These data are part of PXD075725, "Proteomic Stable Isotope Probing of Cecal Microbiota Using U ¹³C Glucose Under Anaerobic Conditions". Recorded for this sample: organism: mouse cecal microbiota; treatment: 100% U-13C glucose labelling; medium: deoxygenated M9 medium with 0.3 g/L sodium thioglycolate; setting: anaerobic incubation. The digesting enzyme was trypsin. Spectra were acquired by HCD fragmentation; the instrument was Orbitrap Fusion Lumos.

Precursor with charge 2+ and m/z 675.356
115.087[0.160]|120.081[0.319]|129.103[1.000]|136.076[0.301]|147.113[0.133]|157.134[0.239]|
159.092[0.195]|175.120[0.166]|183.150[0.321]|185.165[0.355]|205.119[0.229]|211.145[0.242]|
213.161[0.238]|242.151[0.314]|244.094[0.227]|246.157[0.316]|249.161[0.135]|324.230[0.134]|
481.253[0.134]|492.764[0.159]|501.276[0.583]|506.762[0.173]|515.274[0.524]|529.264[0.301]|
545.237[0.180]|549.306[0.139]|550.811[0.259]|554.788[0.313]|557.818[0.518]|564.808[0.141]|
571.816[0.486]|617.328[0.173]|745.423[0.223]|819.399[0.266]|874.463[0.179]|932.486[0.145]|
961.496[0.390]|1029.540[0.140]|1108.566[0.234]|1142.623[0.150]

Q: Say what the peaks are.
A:
ion	m/z
y1 +R	175.12
y2 +A	246.16
y5 +ELE	617.33
y6 +K	745.42
y7 +E	874.46
y8 +S	961.50
y8^2+	481.25
y9 +F	1108.57
y9^2+	554.79
b3 +AGI	242.15
Imm-F	120.08

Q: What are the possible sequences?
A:
- AGIFSEKELEAR - 99%

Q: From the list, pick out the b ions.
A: b3.